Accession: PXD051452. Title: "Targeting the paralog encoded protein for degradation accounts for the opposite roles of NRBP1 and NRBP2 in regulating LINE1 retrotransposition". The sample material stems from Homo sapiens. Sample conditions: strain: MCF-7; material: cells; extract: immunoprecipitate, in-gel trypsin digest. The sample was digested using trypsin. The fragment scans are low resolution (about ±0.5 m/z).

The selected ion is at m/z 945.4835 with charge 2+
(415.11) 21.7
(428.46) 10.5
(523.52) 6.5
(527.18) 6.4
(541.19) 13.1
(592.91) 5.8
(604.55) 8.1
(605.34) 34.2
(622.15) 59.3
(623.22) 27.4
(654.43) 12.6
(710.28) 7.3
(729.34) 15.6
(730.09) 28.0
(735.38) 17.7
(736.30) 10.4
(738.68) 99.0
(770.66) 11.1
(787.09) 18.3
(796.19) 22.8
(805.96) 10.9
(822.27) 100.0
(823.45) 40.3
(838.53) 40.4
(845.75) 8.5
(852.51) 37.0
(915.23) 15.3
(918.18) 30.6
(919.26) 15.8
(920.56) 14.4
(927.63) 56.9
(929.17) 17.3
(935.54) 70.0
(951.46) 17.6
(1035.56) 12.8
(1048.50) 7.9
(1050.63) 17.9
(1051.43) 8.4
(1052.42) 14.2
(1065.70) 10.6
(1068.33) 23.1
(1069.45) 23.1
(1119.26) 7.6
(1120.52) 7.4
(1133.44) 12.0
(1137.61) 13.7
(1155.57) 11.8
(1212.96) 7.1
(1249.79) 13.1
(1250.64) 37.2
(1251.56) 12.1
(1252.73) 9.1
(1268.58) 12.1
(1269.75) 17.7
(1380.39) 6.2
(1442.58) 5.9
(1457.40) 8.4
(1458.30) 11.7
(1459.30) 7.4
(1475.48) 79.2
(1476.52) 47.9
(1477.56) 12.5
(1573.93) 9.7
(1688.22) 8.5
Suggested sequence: VSIDPESNIISIW(kyn)NNGK, probability 0.90
Modifications: oxidation to kynurenine on W13
Elemental formula: C82H132N22O29
Monoisotopic mass: 1888.9531 Da
Share of listed intensity explained: 49%
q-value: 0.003
Protein: DNA topoisomerase 2-beta (TOP2B, Q02880)
Observed mass: 1888.952 Da
Fragment matches:
415.11	b4
622.15	y5
710.28	b7-H2O
735.38	y6
736.30	y6 isotope
738.68	y13 2+
822.27	y7
823.45	y7 isotope
852.51	y15 2+
935.54	y8
1048.50	y9
1068.33	b10
1155.57	b11
1250.64	b12-H2O
1268.58	b12
1475.48	y13
1476.52	y13 isotope